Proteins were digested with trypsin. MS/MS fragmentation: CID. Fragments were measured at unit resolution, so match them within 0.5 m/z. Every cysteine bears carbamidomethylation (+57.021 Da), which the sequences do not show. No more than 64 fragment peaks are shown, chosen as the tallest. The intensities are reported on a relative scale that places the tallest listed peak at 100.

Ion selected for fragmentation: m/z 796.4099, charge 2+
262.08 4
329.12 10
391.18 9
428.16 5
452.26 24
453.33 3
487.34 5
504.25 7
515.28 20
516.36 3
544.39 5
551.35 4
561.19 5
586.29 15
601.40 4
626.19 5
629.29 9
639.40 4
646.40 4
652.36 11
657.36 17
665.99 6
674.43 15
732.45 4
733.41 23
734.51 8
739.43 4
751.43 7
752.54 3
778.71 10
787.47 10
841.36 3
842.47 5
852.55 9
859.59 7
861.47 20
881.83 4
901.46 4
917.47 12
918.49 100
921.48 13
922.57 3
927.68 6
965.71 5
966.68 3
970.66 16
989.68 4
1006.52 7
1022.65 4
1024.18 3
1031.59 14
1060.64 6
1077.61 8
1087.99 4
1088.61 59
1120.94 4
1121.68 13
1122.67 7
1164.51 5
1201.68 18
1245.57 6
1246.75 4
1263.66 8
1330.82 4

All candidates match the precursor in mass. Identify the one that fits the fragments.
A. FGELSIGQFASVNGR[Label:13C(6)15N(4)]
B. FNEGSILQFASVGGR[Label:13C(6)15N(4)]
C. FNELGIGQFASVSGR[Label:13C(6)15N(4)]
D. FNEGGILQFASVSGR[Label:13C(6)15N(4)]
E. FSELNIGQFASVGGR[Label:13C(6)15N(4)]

C = FNELGIGQFASVSGR[Label:13C(6)15N(4)]. Series b and y, matched ions: 0 for A, 6 for B, 24 for C, 20 for D and 0 for E.

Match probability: 99%
Ion assignments: {"y_9": 918.49, "y_11": 1088.61, "y_7": 733.41, "y_5": 515.28, "y_8": 861.47, "y_12": 1201.68, "b_6-NH3": 657.36, "b_6": 674.43, "y_6": 586.29, "y_10": 1031.59, "y_3": 329.12, "precursor-H2O 2+": 787.47, "b_3": 391.18, "b_12": 1263.66, "b_10": 1077.61, "y_7 isotope": 734.51, "b_8": 859.59, "b_4": 504.25, "b_9": 1006.52, "b_10-NH3": 1060.64, "b_12-H2O": 1245.57, "y_13 2+": 665.99, "y_4": 428.16, "b_11": 1164.51, "b_8-NH3": 842.47, "b_4-NH3": 487.34, "b_5": 561.19, "b_5-NH3": 544.39, "y_12 2+": 601.40, "y_13": 1330.82, "y_9-NH3": 901.46, "a_6": 646.40, "b_2": 262.08, "b_8-H2O": 841.36}